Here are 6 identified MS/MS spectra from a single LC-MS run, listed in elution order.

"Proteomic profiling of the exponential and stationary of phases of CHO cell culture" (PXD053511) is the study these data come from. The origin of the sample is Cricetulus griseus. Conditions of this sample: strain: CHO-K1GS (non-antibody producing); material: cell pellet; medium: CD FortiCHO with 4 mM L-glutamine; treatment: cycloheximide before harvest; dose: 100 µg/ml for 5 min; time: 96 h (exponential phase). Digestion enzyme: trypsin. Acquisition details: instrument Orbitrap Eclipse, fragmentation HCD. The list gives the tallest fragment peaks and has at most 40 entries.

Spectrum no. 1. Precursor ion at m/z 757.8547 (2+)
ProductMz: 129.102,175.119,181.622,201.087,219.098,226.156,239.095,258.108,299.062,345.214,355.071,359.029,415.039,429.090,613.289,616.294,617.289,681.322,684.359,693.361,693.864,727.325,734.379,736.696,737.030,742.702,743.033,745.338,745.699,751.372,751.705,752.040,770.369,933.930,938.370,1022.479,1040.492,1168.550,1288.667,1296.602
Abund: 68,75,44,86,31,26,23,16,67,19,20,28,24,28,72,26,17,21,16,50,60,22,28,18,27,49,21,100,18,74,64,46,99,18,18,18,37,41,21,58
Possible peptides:
1. KTEAGEEPPTQGAEA (prob. 0.90)
Precursor error: +3.4 ppm | Stretches of unproven order: K1-E6, P8-T10, E14-A15
Peak identities:
b7	745.338
y8	770.369
y2-H2O	201.087
b12++	613.289
b13	1296.602
b11	1168.550
b10	1040.492
y2	219.098
b6	616.294
b7-H2O	727.325
b10-H2O	1022.479
internal-EAG	258.108

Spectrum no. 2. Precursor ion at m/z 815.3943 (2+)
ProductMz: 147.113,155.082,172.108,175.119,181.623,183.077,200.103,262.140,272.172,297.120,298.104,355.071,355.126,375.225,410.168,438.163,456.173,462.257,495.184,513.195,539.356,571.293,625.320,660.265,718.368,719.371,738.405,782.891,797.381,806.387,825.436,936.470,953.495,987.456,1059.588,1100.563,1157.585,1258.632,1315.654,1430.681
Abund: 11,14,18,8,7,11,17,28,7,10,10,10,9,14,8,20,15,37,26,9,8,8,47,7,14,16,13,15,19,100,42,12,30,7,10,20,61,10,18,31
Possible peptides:
1. QADGTGFQSIYSLDK (prob. 0.99)
Precursor error: +3.6 ppm | Stretches of unproven order: Q1-A2
Peak identities:
p-H2O++	806.387
y10	1157.585
y5	625.320
y7	825.436
y4	462.257
y13	1430.681
y8	953.495
y2	262.140
y9	1100.563
y12	1315.654
a2	172.108
b2	200.103
b5-NH3	456.173
y3	375.225
y6	738.405
y8-NH3	936.470
y1	147.113
b2-NH3	183.077
b3-H2O	297.120
b3-NH3	298.104
y11	1258.632
b6-NH3	513.195
b4-NH3	355.126
b7-NH3	660.265
b10-H2O	987.456

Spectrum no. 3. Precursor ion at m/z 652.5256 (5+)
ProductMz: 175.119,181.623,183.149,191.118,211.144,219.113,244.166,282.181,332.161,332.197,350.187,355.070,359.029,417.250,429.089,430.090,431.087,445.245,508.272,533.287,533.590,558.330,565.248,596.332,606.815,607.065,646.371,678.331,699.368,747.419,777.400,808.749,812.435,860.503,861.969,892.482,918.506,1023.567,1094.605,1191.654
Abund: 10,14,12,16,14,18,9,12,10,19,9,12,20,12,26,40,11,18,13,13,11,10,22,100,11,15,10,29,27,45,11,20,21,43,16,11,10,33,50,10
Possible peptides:
1. AFLMEQDPDNDFLVTSHIHLHVPEGATPK (prob. 0.90)
Precursor error: +3.1 ppm | Stretches of unproven order: A1-F2, M4-D7, P8-F12, S16-V22, P23-T27, P28-K29
Peak identities:
y7	699.368
y15++	812.435
y22+++	808.749
b3	332.197
b2	219.113
y16++	861.969
a2	191.118
y14+++	508.272
y17++	918.506
y7++	350.187
y2	244.166
Probable co-eluting peptide: LPAYLTIQMVR (2+, m/z 652.88): y1 175.119, b2 211.144, b3 282.181, b4 445.245, y4 533.287, b5 558.330, y5 646.371, y6 747.419, y7 860.503, y8 1023.567, y9 1094.605, y10 1191.654

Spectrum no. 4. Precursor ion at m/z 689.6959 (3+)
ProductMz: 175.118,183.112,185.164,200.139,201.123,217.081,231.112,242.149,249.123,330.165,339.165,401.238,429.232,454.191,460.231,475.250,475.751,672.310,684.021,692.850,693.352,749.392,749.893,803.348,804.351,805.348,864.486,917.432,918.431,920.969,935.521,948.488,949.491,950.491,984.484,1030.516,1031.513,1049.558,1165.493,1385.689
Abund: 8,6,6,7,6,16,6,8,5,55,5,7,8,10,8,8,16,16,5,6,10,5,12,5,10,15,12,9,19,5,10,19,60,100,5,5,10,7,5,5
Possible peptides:
1. QVQDVIGFNMAGLDYLKR (prob. 0.90)
Precursor error: +1.9 ppm | Stretches of unproven order: Q1-V5, G7-M10, G12-K17
Peak identities:
y7	864.486
y12++ isotope	693.352
b4-NH3	454.191
y8	935.521
y1	175.118
a2	200.139
y12++	692.850
y13++	749.392
b3-NH3	339.165

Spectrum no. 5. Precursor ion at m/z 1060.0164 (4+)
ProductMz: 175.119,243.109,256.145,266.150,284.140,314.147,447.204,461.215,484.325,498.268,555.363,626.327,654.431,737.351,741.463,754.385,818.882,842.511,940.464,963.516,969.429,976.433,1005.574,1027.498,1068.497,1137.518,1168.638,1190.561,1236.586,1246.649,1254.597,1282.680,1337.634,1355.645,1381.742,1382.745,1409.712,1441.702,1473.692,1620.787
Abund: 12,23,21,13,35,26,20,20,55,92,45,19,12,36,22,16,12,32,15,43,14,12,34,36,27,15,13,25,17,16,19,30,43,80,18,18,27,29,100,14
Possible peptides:
1. DTDLSTAHGAVSVTPPAPTLLSGEPWYPWYSWQQPPER (prob. 0.90)
Precursor error: +3.2 ppm | Stretches of unproven order: D1-A10, S12-V13, P15-A17, P18-W26, P28-W29, P35-E37
Peak identities:
y11	1473.692
y4	498.268
b14	1355.645
b14-H2O	1337.634
y11++	737.351
y8	1027.498
internal-PW	284.140
y24++	1441.702
b11	1068.497
y9	1190.561
internal-PW-CO	256.145
internal-PWY	447.204
y5	626.327
b13	1254.597
b13-H2O	1236.586
y6	754.385
b12-H2O	1137.518
y7	940.464
b10	969.429
b17	1620.787
internal-PPA	266.150
y1	175.119
y12++	818.882
Probable co-eluting peptide: NQAFIEMNTEEAANTMVNYYTSVAPVLR (3+, m/z 1059.51): b2 243.109, b3 314.147, b4 461.215, y4 484.325, y5 555.363, y6 654.431, y7 741.463, y8 842.511, y9 1005.574, y10 1168.638, y11 1282.680, y12 1381.742

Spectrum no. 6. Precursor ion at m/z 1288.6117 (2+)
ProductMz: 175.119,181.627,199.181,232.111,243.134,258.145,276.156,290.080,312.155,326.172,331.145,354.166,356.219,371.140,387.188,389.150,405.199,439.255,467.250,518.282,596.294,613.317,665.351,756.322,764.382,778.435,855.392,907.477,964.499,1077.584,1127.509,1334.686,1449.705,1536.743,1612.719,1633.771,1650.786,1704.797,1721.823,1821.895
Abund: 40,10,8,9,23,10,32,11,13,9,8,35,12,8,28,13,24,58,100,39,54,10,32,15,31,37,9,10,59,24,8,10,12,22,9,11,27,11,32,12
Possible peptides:
1. [Gln->pyro-Glu]-QELIEC[Carbamidomethyl]VANSDEQLGELFLEEK (prob. 0.99)
Precursor error: +3.4 ppm | Stretches of unproven order: Q1-L3, E12-Q13, E21-K22
Peak identities:
b4	467.250
y8	964.499
a4	439.255
b5	596.294
y4	518.282
y6	778.435
b3	354.166
y15	1721.823
y5	665.351
y2	276.156
y3-H2O	387.188
y14	1650.786
y3	405.199
y9	1077.584
internal-EL	243.134
y13	1536.743
b6	756.322
internal-EC[Carbamidomethyl]V	389.150
y12	1449.705
internal-ELI	356.219
internal-EC[Carbamidomethyl]	290.080
y14-NH3	1633.771
y15-NH3	1704.797
y2-H2O	258.145
y11	1334.686
y7	907.477
a3	326.172
b14	1612.719
b7	855.392
b10	1127.509
internal-C[Carbamidomethyl]VA	331.145
internal-EC[Carbamidomethyl]V-H2O	371.140